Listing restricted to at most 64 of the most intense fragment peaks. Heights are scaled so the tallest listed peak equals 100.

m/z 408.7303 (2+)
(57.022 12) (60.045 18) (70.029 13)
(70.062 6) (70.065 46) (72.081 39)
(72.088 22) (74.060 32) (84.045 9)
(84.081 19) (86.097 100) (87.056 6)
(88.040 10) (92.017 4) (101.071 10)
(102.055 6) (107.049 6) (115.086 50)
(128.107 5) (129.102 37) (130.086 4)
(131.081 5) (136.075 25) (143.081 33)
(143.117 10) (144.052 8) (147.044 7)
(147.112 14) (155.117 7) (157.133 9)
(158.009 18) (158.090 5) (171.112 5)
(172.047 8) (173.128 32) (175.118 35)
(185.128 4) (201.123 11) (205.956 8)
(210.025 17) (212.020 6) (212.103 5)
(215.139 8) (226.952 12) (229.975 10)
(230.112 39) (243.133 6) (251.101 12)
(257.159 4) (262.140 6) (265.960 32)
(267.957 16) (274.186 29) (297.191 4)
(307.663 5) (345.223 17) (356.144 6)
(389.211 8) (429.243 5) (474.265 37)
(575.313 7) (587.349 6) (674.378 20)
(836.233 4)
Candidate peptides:
  AASIEAVR - 99%
Modifications: none | Molecular formula: C34H61N11O12 | Theoretical neutral mass: 815.4501 Da | Matched intensity: 51% | Backbone bonds with an ion: 6 of 7 | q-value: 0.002 | Source protein: Putative Type IV pilus biogenesis protein PilO (NITMOv2_1244, A0A0K2GAP1) | Position in protein: 43-50 | Species: Nitrospira moscoviensis | Observed mass: 815.446 Da
Peak annotations: 175.12 [y1+], 274.19 [y2+], 345.22 [y3+], 474.27 [y4+], 587.35 [y5+], 674.38 [y6+], 143.08 [b2+], 230.11 [b3+], 158.09 [y1-NH3+], 257.16 [y2-NH3+], 212.10 [b3-H2O+], 115.09 [a2+], 143.12 [internal AV-CO], 171.11 [internal AV], 173.13 [internal SI-CO], 201.12 [internal SI], 215.14 [internal IE-CO], 243.13 [internal IE], 60.05 [imm(S)], 72.08 [imm(V)], 84.05 [imm(E-H2O)], 86.10 [imm(L/I)], 102.06 [imm(E)]

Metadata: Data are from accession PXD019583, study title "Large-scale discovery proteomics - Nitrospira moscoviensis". Sample origin: Nitrospira moscoviensis. Conditions of this sample: run type: fraction series; strain: M-1; genome: NZ_CP011801.1; material: cells; medium: NOB mineral salts medium with nitrite; setting: membrane bioreactor, steady state; extract: soluble protein fraction, high pH reversed-phase fractionated; fraction: high pH fraction 1. The proteins were cleaved with trypsin. Mass spectrometer used: Q Exactive.